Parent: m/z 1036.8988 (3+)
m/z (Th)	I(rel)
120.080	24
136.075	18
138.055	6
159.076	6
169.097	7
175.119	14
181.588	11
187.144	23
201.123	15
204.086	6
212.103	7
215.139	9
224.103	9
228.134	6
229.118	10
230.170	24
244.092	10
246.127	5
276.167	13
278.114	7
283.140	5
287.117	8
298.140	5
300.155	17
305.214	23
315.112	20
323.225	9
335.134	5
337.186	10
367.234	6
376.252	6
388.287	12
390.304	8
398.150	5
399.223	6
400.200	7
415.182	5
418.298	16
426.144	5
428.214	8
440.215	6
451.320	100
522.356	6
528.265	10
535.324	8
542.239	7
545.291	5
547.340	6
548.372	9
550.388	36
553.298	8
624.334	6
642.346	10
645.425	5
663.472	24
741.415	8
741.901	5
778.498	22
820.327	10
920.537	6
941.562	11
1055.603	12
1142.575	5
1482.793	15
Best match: TISSSLAVVDLIDAIQPGC[Carbamidomethyl]INYDLVK[TMTpro]
Confidence: 90%
Modifications: carbamidomethylation on C19 and a TMTpro tag on K26 | Elemental formula: C132[13C]7H231N31[15N]2O44S | Monoisotopic mass: 3107.6749 Da | Error: -0.1 ppm | Source protein: Plastin-3 (Pls3, Q99K51) | Protein's organism: Mus musculus | Measured neutral mass: 3107.675 Da | Residues whose order the peaks leave open: T1-I2, S3-Q16, P17-I20
Identified fragments:
  136.075 imm Y
  187.144 a(2)+
  215.139 b(2)+
  283.140 QPG internal
  300.155 IDA internal
  305.214 tag ion
  315.112 PGC[Carbamidomethyl] internal
  428.214 DAIQ internal
  451.320 y(1)+
  542.239 PGC[Carbamidomethyl]IN internal
  550.388 y(2)+
  642.346 b(7)-H2O+
  663.472 y(3)+
  741.415 b(8)-H2O+
  741.901 y(10)++
  778.498 y(4)+
  941.562 y(5)+
  1055.603 y(6)+
  1482.793 y(10)+

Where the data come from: In terms of species, the sample is from Mus musculus. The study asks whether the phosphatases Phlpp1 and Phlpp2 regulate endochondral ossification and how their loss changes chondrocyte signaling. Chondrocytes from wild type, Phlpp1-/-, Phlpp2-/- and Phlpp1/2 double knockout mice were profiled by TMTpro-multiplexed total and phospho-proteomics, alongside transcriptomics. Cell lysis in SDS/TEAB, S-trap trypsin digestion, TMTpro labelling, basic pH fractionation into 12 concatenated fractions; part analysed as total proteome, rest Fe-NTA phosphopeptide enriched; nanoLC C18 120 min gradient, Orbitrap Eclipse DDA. The sample: material: chondrocytes; extract: total protein (unenriched); fraction: 06. Digestion: trypsin.